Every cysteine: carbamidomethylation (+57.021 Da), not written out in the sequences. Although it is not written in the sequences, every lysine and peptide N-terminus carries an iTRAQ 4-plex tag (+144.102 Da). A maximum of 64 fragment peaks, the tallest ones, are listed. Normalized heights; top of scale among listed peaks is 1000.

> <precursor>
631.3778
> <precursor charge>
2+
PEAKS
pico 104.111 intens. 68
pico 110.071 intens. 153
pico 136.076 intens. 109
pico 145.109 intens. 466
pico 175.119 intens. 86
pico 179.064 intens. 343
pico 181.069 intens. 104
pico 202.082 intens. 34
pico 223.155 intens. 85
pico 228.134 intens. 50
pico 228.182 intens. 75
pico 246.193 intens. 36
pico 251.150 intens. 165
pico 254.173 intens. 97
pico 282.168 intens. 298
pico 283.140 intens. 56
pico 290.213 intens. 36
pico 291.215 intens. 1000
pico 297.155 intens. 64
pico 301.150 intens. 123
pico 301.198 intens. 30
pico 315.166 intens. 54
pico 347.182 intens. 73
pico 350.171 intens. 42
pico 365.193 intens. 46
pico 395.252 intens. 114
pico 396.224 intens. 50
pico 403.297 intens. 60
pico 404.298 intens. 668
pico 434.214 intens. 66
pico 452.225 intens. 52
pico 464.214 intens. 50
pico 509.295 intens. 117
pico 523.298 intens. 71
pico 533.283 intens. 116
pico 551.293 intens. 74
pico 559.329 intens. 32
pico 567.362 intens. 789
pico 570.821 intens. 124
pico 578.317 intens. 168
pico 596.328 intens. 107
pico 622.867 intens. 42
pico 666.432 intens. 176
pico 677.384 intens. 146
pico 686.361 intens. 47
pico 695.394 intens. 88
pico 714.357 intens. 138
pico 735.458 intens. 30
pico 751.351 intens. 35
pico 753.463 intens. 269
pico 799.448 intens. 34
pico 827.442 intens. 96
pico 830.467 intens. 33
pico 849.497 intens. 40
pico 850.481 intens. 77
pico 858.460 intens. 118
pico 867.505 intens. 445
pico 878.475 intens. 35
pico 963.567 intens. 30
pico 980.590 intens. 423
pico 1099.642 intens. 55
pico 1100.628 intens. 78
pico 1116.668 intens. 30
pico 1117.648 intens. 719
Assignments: 291.215: y1, 404.298: y2, 567.362: y3, 666.432: y4, 753.463: y5, 867.505: y6, 980.590: y7, 282.168: b1, 395.252: b2, 509.295: b3, 596.328: b4, 695.394: b5, 858.460: b6, 735.458: y5-H2O, 849.497: y6-H2O, 850.481: y6-NH3, 963.567: y7-NH3, 578.317: b4-H2O, 677.384: b5-H2O, 254.173: a1, 830.467: a6, 622.867: precursor-NH3(2+), 202.082: internal NS, 228.134: internal LN, 283.140: internal NSV-H2O, 297.155: internal LNS-H2O, 301.150: internal NSV, 315.166: internal LNS, 350.171: internal SVY, 464.214: internal NSVY, 110.071: imm H, 136.076: imm Y, 145.109: whole tag
What it could be: {"HLNSVYLK": 0.99}
Theoretical neutral mass: 1260.7434 Da
Mass error: -1.9 ppm
Cleavages seen: 7 of 7
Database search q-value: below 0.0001
From protein: CUB and zona pellucida-like domain-containing protein 1 (Cuzd1, P70412)
Position in protein: 490-497
Organism: Mus musculus
Stretches of unproven order: none

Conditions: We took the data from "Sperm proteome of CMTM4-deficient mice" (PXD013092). The sample was prepared from Mus musculus. Recorded for this sample: material: sperm; itraq mix: Cmtm4 knockout and wild type. Enzyme: trypsin. Instrument | Q Exactive.